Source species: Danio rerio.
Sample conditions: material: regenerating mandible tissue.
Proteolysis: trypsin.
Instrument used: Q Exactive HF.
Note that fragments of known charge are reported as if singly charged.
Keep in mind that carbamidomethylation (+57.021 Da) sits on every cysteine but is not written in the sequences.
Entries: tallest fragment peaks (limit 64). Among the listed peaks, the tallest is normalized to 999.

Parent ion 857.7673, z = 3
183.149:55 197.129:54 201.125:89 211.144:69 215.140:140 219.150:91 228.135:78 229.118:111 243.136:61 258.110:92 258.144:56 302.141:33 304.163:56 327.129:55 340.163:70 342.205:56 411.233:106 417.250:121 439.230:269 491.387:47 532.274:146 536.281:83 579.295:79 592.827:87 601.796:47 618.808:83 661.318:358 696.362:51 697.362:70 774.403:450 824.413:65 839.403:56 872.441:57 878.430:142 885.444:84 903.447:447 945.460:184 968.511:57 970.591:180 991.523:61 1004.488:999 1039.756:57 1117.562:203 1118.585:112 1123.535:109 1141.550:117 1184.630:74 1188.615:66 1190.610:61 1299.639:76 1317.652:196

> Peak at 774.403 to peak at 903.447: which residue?
Measured gap 129.044 versus residue mass 129.043: a match to glutamate (E).

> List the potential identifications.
{"GGPAGVSAVQTDTIEALTELEDLER": "99%"}

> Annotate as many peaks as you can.
197.129	internal TI-H2O
201.125	internal DL-CO
215.140	internal TI
228.135	internal VQ
229.118	internal DL
243.136	internal IE
258.144	internal VSA
304.163	y(2)
340.163	b(5)
411.233	a(6)
417.250	y(3)
439.230	b(6)
532.274	y(4)
579.295	b(8)-H2O
661.318	y(5)
696.362	b(9)
774.403	y(6)
885.444	y(7)-H2O
903.447	y(7)
1004.488	y(8)
1117.562	y(9)
1123.535	b(13)-H2O
1141.550	b(13)
1188.615	y(10)
1299.639	y(11)-H2O
1317.652	y(11)

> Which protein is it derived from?
Conserved oligomeric Golgi complex subunit 4 (cog4, Q29RB1), residues 12 to 36.

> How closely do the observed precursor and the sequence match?
m/z (calc) = 857.7643; error = +3.5 ppm.

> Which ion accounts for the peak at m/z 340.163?
m/z 340.163 is labelled b(5), which refers to the first 5 residues (GGPAG), charge 1+.

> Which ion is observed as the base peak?
The peak at m/z 1004.488 is y(8): the last 8 residues (TELEDLER), charge 1+.